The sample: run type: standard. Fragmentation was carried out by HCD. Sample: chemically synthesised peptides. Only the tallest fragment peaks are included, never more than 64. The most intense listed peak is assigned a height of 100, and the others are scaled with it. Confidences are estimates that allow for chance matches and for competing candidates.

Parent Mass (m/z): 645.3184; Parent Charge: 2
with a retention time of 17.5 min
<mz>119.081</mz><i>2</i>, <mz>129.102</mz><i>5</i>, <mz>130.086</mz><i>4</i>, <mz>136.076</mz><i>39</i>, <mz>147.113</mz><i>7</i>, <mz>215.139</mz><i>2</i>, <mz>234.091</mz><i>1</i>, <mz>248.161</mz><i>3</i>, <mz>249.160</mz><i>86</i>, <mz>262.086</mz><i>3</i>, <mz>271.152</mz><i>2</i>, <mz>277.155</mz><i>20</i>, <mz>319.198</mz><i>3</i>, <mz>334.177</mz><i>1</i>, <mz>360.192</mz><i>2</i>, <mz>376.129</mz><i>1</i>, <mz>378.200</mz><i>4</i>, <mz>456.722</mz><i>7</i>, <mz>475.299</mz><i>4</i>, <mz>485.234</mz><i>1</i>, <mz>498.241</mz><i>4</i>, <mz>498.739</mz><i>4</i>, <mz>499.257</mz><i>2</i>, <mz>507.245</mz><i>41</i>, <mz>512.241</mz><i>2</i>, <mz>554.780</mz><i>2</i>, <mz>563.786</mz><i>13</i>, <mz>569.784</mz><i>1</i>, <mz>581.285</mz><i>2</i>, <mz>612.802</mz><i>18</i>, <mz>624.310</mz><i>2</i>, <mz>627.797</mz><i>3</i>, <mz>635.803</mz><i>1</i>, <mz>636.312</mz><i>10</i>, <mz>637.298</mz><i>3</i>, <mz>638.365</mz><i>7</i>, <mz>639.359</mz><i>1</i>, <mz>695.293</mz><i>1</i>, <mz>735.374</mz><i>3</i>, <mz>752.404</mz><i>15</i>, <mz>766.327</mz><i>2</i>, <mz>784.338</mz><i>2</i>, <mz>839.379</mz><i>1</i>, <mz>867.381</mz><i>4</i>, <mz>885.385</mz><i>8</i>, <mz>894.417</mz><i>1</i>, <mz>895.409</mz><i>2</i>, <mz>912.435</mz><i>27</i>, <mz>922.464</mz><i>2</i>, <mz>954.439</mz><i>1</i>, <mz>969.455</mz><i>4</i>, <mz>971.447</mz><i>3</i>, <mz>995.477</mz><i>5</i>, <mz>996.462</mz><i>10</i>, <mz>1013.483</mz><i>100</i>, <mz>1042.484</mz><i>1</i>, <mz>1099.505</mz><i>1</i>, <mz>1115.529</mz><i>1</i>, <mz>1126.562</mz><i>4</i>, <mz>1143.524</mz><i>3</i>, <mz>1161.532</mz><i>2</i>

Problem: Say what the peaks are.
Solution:
* 147.11 = y1+
* 248.16 = y2+
* 319.20 = y3+
* 475.30 = y4+
* 638.37 = y5+
* 752.40 = y6+
* 912.44 = y7+
* 456.72 = y7++
* 1013.48 = y8+
* 507.25 = y8++
* 1126.56 = y9+
* 563.79 = y9++
* 277.16 = b2+
* 378.20 = b3+
* 971.45 = b7+
* 1042.48 = b8+
* 1143.52 = b9+
* 129.10 = y1-H2O+
* 130.09 = y1-NH3+
* 735.37 = y6-NH3+
* 894.42 = y7-H2O+
* 895.41 = y7-NH3+
* 995.48 = y8-H2O+
* 996.46 = y8-NH3+
* 498.24 = y8-H2O++
* 554.78 = y9-H2O++
* 360.19 = b3-H2O+
* 249.16 = a2+
* 1115.53 = a9+
* 636.31 = parent-H2O++
* 215.14 = internal IT
* 234.09 = internal TC(cam)-CO
* 262.09 = internal TC(cam)
* 376.13 = internal TC(cam)N
* 136.08 = imm Y
* 498.74 = y8-H2O++ 13C

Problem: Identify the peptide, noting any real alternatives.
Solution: YITC(cam)NYRATK (0.99)

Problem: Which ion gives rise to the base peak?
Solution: Peak at m/z 1013.483, assigned y8+: the last 8 residues (TCNYRATK), charge 1+.

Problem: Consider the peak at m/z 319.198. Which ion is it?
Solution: m/z 319.198 is labelled y3+, which refers to the last 3 residues (ATK), charge 1+.